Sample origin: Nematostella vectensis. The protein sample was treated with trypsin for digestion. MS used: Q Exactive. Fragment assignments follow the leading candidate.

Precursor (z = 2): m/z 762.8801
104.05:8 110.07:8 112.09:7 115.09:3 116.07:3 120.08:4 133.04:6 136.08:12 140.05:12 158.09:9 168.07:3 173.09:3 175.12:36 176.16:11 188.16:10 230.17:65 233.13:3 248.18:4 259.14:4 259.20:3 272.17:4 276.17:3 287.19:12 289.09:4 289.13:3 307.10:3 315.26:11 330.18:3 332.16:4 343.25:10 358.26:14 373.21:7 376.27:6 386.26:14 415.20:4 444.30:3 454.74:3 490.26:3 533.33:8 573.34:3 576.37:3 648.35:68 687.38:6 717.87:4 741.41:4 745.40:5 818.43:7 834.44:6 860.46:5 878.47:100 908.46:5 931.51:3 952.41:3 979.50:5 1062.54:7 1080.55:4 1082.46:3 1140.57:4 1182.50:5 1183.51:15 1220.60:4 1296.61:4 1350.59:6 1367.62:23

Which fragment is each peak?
{"104.05": "immonium M", "112.09": "immonium R-NH3", "133.04": "immonium C(cam)", "158.09": "y1-NH3", "175.12": "y1", "230.17": "tag ion", "289.13": "y2-NH3", "315.26": "a1", "343.25": "b1", "444.30": "b2", "573.34": "b3", "687.38": "b4", "818.43": "b5", "931.51": "b6", "952.41": "y8", "1182.50": "y10"}

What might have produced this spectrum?
(+229.16)-ITENMLC(+57.02)AGMR
Certainty: 0.99

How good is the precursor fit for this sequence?
Theory gives m/z 762.8803; the error is then -0.3 ppm.